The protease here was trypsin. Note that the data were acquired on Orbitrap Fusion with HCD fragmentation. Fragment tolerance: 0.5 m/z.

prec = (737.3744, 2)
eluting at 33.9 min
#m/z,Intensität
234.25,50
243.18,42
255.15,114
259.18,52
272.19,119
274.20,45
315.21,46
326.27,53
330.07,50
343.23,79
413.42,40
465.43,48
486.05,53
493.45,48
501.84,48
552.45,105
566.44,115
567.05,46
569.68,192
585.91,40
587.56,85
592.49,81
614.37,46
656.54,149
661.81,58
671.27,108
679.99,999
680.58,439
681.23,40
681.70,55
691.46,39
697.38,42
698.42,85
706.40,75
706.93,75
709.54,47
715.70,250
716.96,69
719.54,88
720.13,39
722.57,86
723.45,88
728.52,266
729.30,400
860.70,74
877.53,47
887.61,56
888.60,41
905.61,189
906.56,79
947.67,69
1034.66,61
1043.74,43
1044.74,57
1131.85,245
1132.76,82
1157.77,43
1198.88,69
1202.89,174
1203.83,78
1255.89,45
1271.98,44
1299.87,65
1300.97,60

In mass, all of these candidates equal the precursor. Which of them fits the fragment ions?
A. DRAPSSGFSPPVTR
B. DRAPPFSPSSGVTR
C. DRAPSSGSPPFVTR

Select A (DRAPSSGFSPPVTR). Matched b and y fragment ions: 17 for A, 9 for B and 13 for C.

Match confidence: 99%
Explained peaks: 255.15 b2-NH3, 272.19 b2, 315.21 a3, 326.27 b3-NH3, 343.23 b3, 552.45 y5-NH3, 566.44 y11++, 569.68 y5, 614.37 b6, 656.54 y6, 671.27 y13-H2O++ or b7, 679.99 y13++, 728.52 precursor-H2O++, 860.70 y8, 887.61 b9-H2O, 905.61 b9, 906.56 b9 M+1, 947.67 y9, 1034.66 y10, 1131.85 y11, 1132.76 y11 M+1, 1198.88 b12, 1202.89 y12, 1203.83 y12 M+1, 1299.87 b13, 1300.97 b13 M+1